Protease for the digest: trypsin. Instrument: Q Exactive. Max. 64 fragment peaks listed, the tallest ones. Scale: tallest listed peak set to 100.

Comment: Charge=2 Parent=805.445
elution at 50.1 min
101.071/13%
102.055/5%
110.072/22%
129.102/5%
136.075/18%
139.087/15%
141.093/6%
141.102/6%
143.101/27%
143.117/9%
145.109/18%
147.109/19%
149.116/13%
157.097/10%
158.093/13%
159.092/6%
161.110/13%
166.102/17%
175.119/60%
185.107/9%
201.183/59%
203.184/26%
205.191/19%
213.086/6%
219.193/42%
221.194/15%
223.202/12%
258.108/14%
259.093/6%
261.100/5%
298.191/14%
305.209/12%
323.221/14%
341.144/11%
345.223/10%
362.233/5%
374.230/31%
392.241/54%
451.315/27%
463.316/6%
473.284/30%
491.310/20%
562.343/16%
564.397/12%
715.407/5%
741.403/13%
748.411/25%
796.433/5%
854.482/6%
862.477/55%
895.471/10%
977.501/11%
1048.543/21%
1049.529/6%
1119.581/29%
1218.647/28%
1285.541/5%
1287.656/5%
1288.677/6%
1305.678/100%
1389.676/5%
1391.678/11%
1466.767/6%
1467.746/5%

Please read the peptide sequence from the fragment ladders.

Precursor at m/z 805.445 and 2+, hence neutral mass 1608.875 Da.

y ladder as read from the C-terminus, with water plus a proton (19.018) as the base:
y1 175.119: +156.101 = R
y3 345.223: +170.104 = a gap consistent with A + V, or G + L/I
y4 473.284: +128.061 = Q
y6 715.407: +242.123 = a gap consistent with E + L/I
y7 862.477: +147.070 = F
y8 977.501: +115.024 = D
y9 1048.543: +71.042 = A
y10 1119.581: +71.038 = A
y11 1218.647: +99.066 = V
Last y -> MH+ (whole peptide): 391.24 = S with the terminal +304.21

b series, N-terminal end first, starting from the mass of a proton (1.007):
b1 392.241: +391.234 = S with the terminal +304.21
b2 491.310: +99.069 = V
b3 562.343: +71.033 = A
b(n) 748.411: +186.068 = a gap consistent with W, or A + D, or E + G
b(n) 895.471: +147.060 = F

These singly charged ions give only part of the sequence: [iTRAQ8plex]-SVAADF[gap 242.123]Q[gap 170.104]R.

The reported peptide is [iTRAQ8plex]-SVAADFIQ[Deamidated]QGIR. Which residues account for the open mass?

IQ[Deamidated] weighs 242.127, for the gap of 242.123.
GI weighs 170.106, for the gap of 170.104.
Whole peptide: calculated 1608.878 Da, measured 1608.875.

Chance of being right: 0.90
Alternative assignments: [iTRAQ8plex]-SVAADFIQQ[Deamidated]GIR 0.05
Explained peaks (best match):
ion	m/z
immonium Q	101.071
y1-NH3	158.093
y1	175.119
Q[Deamidated]Q internal	258.108
cleaved tag	305.209
y3	345.223
b1	392.241
a2	463.316
y4	473.284
b2	491.310
b3	562.343
y6	715.407
b5	748.411
p-H2O^2	796.433
y7	862.477
b6	895.471
y8	977.501
y9	1048.543
y10	1119.581
y11	1218.647
b10-NH3	1305.678